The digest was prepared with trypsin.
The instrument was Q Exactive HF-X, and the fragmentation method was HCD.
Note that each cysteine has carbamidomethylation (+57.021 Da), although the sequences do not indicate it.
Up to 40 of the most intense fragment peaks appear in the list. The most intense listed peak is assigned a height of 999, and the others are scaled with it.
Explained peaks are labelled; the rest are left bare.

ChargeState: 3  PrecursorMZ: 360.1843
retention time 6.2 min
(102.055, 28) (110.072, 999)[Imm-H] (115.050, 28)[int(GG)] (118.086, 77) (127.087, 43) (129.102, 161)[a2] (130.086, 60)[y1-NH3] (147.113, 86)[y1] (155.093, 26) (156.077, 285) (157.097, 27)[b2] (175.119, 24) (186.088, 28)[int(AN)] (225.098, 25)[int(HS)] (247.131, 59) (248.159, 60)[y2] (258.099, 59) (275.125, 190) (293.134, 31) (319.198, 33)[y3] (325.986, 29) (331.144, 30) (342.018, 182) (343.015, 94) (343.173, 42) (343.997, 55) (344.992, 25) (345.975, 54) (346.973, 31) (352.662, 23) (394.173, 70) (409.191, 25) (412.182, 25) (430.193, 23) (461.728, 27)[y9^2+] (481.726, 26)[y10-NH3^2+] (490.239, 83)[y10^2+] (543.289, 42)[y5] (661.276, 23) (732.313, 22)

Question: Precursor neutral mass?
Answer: Result 1077.531 Da; calc: (m/z − 1.00728) × 3.

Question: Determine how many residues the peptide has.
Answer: It has 11 residues.

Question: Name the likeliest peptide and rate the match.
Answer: VGGANHSHATK
Conf.: confident, 99%

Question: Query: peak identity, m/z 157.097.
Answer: m/z 157.097 is identified as b2, representing the first 2 residues (VG), charge 1+.

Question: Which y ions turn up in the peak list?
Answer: y1, y2, y3, y5, y9 and y10.